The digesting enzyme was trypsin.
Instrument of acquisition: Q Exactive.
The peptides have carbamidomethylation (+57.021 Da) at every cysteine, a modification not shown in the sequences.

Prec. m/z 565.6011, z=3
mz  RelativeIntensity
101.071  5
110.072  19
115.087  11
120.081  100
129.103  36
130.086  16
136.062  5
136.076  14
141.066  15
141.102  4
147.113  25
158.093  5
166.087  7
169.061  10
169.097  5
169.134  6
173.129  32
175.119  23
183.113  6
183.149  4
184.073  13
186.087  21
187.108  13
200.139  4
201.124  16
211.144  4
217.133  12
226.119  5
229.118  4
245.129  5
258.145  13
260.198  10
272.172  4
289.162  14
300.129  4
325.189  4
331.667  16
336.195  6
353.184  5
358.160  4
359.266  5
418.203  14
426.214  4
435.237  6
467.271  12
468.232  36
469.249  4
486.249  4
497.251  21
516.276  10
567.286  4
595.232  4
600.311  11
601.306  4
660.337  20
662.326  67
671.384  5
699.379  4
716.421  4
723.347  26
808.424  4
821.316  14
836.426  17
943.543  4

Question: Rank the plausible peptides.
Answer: RAES(+79.97)APELVPFEGGR
How sure: secure

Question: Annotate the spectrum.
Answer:
120.08  imm F
158.09  y1-NH3
175.12  y1
289.16  y3
331.67  y6++
418.20  y4
426.21  b4-H3PO4
497.25  b5-H3PO4
662.33  y6
723.35  b7-H3PO4
821.32  b7
836.43  b8-H3PO4

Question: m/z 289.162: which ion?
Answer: Peak at m/z 289.162, assigned y3: the last 3 residues (GGR), charge 1+.

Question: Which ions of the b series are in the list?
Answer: b7.

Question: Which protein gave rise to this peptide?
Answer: Cell wall proline rich protein (NCU02637, Q7SDA9), residues 607 to 621.